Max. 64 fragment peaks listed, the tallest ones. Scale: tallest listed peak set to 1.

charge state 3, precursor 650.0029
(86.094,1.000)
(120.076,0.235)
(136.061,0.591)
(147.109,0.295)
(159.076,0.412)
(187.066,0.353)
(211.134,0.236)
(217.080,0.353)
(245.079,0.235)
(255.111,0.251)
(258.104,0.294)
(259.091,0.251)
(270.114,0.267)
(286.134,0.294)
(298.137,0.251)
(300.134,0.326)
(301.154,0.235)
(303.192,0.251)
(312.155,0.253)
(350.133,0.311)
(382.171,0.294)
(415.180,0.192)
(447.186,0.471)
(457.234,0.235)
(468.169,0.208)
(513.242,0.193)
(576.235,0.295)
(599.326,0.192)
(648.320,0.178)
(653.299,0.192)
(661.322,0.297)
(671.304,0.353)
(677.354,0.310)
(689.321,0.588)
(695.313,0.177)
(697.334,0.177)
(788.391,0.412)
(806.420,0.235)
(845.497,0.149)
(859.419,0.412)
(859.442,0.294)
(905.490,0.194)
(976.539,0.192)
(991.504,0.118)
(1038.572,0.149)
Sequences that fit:
  PSFDELVALAVETGSEGVK, probability 90%
PTMs: none; Molecular formula: C86H138N20O31; Precursor error: +1.6 ppm; Share of listed intensity explained: 19%; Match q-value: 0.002; Termini: one end was not made by the enzyme
Ions assigned: 457.234 is internal-DELV, 576.235 is b5, 661.322 is a6, 671.304 is b6-H2O, 677.354 is y7, 689.321 is b6, 788.391 is b7

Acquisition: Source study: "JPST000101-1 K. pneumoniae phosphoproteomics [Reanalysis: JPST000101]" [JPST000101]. Sample: Klebsiella pneumoniae. The sample: extract: phosphopeptide enrichment. The digest was prepared with trypsin. These spectra were measured on TripleTOF 5600.